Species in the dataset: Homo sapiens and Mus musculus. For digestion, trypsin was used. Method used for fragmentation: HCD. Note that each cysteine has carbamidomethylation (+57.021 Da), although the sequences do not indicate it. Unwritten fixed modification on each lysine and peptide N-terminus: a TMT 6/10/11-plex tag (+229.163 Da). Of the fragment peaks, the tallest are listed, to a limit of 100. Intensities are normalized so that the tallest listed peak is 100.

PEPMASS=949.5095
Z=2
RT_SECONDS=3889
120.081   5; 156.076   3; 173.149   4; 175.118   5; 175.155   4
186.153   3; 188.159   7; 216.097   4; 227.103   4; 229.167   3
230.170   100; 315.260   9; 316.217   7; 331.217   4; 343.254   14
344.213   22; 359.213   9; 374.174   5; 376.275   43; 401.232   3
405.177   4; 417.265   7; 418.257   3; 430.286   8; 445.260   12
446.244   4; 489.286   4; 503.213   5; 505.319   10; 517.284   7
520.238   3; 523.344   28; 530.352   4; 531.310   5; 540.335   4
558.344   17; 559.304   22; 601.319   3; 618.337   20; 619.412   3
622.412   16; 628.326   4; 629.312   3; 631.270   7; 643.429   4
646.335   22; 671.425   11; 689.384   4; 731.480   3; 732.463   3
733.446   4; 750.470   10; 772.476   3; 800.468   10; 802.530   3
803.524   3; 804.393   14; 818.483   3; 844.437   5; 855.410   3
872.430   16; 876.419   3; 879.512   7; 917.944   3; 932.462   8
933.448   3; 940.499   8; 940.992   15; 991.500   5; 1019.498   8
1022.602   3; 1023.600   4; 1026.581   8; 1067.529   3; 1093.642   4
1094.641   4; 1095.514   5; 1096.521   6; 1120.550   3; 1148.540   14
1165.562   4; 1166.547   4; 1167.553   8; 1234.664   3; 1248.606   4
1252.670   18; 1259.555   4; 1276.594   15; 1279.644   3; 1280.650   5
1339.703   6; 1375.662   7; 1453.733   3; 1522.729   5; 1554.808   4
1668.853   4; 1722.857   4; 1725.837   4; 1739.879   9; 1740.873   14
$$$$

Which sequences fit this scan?
NTNSPEFEQVFK - near certain, 99%

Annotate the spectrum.
imm(F) 120.081
internal TN 216.097
internal PE 227.103
whole tag 230.170
a1 316.217
b1 344.213
internal PEF 374.174
y1 376.275
internal FEQ 405.177
a2 417.265
b2 445.260
internal PEFE 503.213
y2 523.344
a3 531.310
b3 559.304
a4 618.337
y3 622.412
b4-H2O 628.326
b4-NH3 629.312
internal PEFEQ 631.270
b4 646.335
y4-H2O 732.463
y4-NH3 733.446
y4 750.470
a6 844.437
b6-NH3 855.410
b6 872.430
y5 879.512
p-H2O^2 940.499
p-NH3^2 940.992
a7 991.500
b7 1019.498
y6 1026.581
a8 1120.550
b8 1148.540
y8-H2O 1234.664
a9 1248.606
y8 1252.670
b9 1276.594
y9 1339.703
b10 1375.662
b11 1522.729
y11 1554.808

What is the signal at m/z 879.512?
It is y5 at m/z 879.512: the last 5 residues (EQVFK), charge 1+.